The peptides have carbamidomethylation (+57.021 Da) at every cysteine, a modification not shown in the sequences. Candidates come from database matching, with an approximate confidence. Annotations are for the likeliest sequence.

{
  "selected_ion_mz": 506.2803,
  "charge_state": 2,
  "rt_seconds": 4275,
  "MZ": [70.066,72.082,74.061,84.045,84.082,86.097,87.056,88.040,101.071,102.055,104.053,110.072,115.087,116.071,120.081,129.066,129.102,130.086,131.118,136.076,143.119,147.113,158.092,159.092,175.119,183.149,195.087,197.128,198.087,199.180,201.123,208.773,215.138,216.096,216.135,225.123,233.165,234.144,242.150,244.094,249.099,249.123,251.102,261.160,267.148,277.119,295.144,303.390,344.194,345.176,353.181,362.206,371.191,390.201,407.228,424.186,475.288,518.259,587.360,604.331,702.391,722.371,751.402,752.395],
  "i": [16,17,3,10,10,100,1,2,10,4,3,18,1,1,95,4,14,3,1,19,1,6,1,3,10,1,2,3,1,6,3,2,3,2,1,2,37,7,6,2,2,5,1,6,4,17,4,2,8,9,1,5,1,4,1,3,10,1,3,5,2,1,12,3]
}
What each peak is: 84.045: immonium E-H2O, 84.082: immonium K-NH3, 86.097: immonium L/I, 101.071: immonium Q, 102.055: immonium E, 120.081: immonium F, 129.102: y1-H2O, 130.086: y1-NH3, 147.113: y1, 198.087: internal QS-H2O, 216.096: internal QS, 216.135: y2-H2O, 233.165: a2, 234.144: y2, 242.150: internal IQ, 249.123: internal FE-CO, 261.160: b2, 267.148: internal FF-CO, 277.119: internal FE, 295.144: internal FF, 344.194: y3-H2O, 345.176: y3-NH3, 353.181: internal EIQ-H2O, 362.206: y3, 371.191: internal EIQ, 390.201: internal FEI, 424.186: internal FFE, 475.288: y4, 518.259: internal FEIQ, 604.331: y5, 751.402: y6
Peptide candidates:
1. LFFEIQSK	near certain, 99%
Formula: C49H74N10O13 | Intensity explained: 74% | Bonds covered: 6 of 7 | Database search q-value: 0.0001 | Protein match: Optineurin (OPTN, A0ABI7XJT6) | Location: 84-91 | Taxon: Felis catus | Measured neutral mass: 1010.546 Da

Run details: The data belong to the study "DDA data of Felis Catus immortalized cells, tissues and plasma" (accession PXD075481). This sample is of Felis catus origin. The sample: material: brain tissue; health: healthy. Peptides were produced with trypsin as the protease. The peptide ions were fragmented by HCD; the mass spectrometer was Q Exactive HF.